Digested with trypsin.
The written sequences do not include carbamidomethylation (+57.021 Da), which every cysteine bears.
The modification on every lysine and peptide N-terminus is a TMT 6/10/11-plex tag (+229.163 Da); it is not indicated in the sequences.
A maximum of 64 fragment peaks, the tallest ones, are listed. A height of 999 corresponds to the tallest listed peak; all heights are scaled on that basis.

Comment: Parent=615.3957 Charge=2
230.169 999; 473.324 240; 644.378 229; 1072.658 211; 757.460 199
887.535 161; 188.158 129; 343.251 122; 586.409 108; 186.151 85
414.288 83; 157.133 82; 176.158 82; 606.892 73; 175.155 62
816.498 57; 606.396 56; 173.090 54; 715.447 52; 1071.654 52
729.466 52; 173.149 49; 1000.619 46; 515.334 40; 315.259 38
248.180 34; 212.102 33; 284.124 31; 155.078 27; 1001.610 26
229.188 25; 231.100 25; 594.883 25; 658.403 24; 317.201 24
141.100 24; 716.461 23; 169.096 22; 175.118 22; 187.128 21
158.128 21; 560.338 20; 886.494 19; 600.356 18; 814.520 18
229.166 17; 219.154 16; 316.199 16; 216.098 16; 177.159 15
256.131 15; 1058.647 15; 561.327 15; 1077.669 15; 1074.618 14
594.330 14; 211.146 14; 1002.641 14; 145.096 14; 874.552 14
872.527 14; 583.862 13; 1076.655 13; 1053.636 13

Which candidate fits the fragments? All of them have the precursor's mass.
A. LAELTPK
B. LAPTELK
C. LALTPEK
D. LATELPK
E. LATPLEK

D, sequence LATELPK.

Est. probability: 90%
Fragment ions: 230.169 -> whole tag, 315.259 -> a1, 343.251 -> b1, 414.288 -> b2, 473.324 -> y2, 515.334 -> b3, 586.409 -> y3, 644.378 -> b4, 715.447 -> y4, 729.466 -> a5, 757.460 -> b5, 816.498 -> y5, 887.535 -> y6